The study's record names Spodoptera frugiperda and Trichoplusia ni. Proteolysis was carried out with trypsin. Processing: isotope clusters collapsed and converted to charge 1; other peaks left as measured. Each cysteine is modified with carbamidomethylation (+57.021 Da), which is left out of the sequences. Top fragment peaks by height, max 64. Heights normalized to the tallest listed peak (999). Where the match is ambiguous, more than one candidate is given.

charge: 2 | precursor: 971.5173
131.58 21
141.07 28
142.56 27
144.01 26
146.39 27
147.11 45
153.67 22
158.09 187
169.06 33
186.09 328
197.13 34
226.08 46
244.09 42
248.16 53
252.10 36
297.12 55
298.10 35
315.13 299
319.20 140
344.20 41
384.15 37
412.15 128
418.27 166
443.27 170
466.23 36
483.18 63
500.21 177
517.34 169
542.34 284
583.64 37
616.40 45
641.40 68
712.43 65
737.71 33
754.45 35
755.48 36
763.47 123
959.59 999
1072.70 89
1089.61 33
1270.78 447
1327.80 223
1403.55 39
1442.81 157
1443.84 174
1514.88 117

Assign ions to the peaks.
147.11: y1, 158.09: a2, 169.06: b2-17, 186.09: b2, 197.13: int. PV, 226.08: int. EN-18, 244.09: int. EN, 248.16: y2, 297.12: b3-18, 298.10: b3-17, 315.13: b3, 319.20: y3, 344.20: int. PVF, 412.15: b4-17, 418.27: y4, 443.27: int. PVFV, 483.18: b5-17, 500.21: b5, 517.34: y5, 542.34: int. PVFVV, 616.40: y6, 641.40: int. PVFVVV, 763.47: y7, 959.59: y9, 1270.78: y12, 1327.80: y13

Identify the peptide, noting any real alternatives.
NAENADGPTLPVFVVVATK
Conf.: 99%

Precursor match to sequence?
By calculation the m/z is 971.5176, which means an error of -0.4 ppm.

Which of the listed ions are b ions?
b2, b3 and b5.

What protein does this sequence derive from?
Methyltransferase-like protein 13 (LOC113506453, A0A7E5WW79, Trichoplusia ni), residues 192 to 210.

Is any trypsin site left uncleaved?
Missed cleavages: none.